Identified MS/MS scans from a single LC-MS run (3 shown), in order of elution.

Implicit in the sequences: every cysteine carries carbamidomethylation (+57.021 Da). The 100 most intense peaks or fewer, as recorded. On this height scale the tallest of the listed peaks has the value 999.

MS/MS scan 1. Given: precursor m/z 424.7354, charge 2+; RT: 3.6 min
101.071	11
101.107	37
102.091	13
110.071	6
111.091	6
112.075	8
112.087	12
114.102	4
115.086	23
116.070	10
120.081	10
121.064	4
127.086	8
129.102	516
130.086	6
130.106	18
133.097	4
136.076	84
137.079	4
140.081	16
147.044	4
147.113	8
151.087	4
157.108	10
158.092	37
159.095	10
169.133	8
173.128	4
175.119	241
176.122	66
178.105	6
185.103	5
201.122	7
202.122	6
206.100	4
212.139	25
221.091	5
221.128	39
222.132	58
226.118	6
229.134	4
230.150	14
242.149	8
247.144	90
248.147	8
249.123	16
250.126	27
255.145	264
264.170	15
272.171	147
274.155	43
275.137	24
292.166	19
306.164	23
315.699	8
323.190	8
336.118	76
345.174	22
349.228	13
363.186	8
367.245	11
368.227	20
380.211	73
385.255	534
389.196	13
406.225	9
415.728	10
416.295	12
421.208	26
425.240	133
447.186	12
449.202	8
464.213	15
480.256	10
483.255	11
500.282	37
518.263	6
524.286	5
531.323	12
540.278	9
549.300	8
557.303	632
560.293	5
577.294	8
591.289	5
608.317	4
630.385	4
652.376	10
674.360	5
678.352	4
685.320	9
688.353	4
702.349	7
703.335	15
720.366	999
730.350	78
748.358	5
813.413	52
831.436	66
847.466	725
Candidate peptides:
1) KYGDIPR, near certain
Formula: C38H61N11O11
Precursor error: +1.2 ppm
Assignments: 720.366 y6+, 557.303 y5+, 385.255 y3+, 255.145 y2-NH3+, 175.119 y1+, 272.171 y2+, 136.076 Imm-Y, 336.118 internal-YGD, 176.122 y1+ isotope, 274.155 b2-H2O+, 101.107 a1+, 500.282 y4+, 158.092 y1-NH3+, 275.137 b2-NH3+, 368.227 y3-NH3+, 292.166 b2+, 464.213 b4+, 703.335 y6-NH3+, 264.170 a2+, 112.087 Imm-R-NH3, 447.186 b4-NH3+, 483.255 y4-NH3+, 367.245 y3-H2O+, 415.728 parent-H2O++, 157.108 y1-H2O+, 159.095 y1-NH3+ isotope, 540.278 y5-NH3+, 549.300 a5+, 577.294 b5+, 449.202 internal-YGDI, 702.349 y6-H2O+, 221.091 internal-YG, 137.079 Imm-Y isotope

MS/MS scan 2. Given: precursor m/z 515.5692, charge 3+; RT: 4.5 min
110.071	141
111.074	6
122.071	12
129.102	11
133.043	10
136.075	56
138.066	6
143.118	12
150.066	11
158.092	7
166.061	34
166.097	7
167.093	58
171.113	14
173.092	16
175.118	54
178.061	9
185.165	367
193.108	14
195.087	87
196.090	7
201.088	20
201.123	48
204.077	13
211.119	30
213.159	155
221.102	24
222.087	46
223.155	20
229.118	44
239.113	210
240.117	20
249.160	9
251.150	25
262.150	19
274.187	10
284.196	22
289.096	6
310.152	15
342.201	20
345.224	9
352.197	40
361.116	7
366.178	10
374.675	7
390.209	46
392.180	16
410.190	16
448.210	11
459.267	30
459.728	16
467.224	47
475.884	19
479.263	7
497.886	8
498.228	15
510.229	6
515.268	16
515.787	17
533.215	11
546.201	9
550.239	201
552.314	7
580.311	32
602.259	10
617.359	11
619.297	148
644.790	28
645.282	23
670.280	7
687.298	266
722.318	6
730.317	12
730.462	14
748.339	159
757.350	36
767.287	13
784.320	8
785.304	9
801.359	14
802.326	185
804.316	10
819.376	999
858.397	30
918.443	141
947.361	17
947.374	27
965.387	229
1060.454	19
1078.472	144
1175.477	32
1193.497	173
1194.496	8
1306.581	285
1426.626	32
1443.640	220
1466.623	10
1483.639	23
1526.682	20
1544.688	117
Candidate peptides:
1) THLDIYDHCQSR, near certain
Formula: C64H97N21O22S
Precursor error: +1.3 ppm
Assignments: 1306.581 y10+, 687.298 y5+, 965.387 y7+, 1443.640 y11+, 239.113 b2+, 550.239 y4+, 802.326 y6+, 1193.497 y9+, 1078.472 y8+, 110.071 Imm-H, 1544.688 parent+, 136.075 Imm-Y, 175.118 y1+, 201.123 internal-LD-CO, 467.224 b4+, 390.209 y3+, 229.118 internal-LD, 352.197 b3+, 580.311 b5+, 1175.477 y9-H2O+, 1426.626 y11-NH3+, 858.397 b7+, 211.119 a2+, 644.790 y10-H2O++, 947.374 y7-H2O+, 251.150 internal-HL, 221.102 b2-H2O+, 645.282 y10-NH3++, 240.117 b2+ isotope, 342.201 internal-LDI, 223.155 internal-HL-CO, 262.150 y2+, 1060.454 y8-H2O+, 392.180 internal-DIY, 498.228 b8++, 533.215 y4-NH3+, 133.043 Imm-C(cam), 366.178 internal-HLD, 785.304 y6-NH3+, 1194.496 y9+ isotope, 784.320 y6-H2O+, 479.263 internal-HLDI, 552.314 a5+, 158.092 y1-NH3+, 722.318 y11++, 111.074 Imm-H isotope, 289.096 internal-CQ

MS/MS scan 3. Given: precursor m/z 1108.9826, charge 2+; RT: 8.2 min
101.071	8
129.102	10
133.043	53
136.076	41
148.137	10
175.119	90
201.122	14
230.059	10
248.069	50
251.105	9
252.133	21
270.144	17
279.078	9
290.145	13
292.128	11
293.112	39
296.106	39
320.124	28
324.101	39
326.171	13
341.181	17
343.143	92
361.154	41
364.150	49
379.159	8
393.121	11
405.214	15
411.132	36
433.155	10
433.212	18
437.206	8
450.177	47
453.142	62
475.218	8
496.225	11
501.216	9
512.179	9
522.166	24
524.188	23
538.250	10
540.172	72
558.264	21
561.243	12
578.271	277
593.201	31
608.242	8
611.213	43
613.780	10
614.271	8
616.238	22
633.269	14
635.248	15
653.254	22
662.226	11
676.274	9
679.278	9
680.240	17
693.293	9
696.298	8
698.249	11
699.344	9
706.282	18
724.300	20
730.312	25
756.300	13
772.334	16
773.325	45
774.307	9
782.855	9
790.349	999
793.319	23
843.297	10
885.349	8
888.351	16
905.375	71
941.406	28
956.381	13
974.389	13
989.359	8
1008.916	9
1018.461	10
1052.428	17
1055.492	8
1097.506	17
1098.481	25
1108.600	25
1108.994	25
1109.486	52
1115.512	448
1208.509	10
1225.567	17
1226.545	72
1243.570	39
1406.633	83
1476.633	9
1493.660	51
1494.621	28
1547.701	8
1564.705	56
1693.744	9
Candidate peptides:
1) ISCYEASYQPLDPDKCDR, near certain
Formula: C93H141N25O34S2
Precursor error: -0.3 ppm
Assignments: 790.349 y6+, 1115.512 y9+, 578.271 y4+, 343.143 b3-H2O+, 175.119 y1+, 1406.633 y11+, 1226.545 y10-NH3+, 540.172 internal-SCYE, 905.375 y7+, 453.142 internal-CYE, 1564.705 y13+, 133.043 Imm-C(cam), 1493.660 y12+, 248.069 internal-SC, 364.150 internal-YEA, 450.177 y3+, 773.325 y6-NH3+, 136.076 Imm-Y, 361.154 b3+, 324.101 internal-CY, 1243.570 y10+, 293.112 internal-YE, 296.106 internal-CY-CO, 411.132 internal-SCY, 1098.481 y9-NH3+, 793.319 b7-H2O+, 653.254 b5+, 616.238 internal-PDKCD, 558.264 y9++, 724.300 b6+, 706.282 b6-H2O+, 1097.506 y9-H2O+, 1225.567 y10-H2O+, 1052.428 y17++, 341.181 internal-PDK, 772.334 y6-H2O+, 888.351 y7-NH3+, 635.248 b5-H2O+, 201.122 b2+, 290.145 y2+, 974.389 b8+, 326.171 internal-PLD, 956.381 b8-H2O+, 561.243 y4-NH3+, 393.121 internal-SCY-H2O, 292.128 internal-YQ, 538.250 internal-PLDPD, 230.059 internal-SC-H2O, 613.780 y10-NH3++, 1018.461 y8+, 782.855 y13++, 1476.633 y12-NH3+, 1008.916 y16++, 693.293 y5+, 1693.744 y14+, 676.274 y5-NH3+, 101.071 Imm-Q, 696.298 a6+, 379.159 internal-SYQ

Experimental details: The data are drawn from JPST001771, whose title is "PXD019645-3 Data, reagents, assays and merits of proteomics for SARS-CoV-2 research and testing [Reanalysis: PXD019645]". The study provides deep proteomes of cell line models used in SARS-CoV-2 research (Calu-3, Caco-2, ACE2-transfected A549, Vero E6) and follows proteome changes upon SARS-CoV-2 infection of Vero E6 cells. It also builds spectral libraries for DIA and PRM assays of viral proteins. Conditions of this sample: material: cells. The proteins underwent trypsin digestion. Tandem mass spectra were obtained on Orbitrap Fusion Lumos.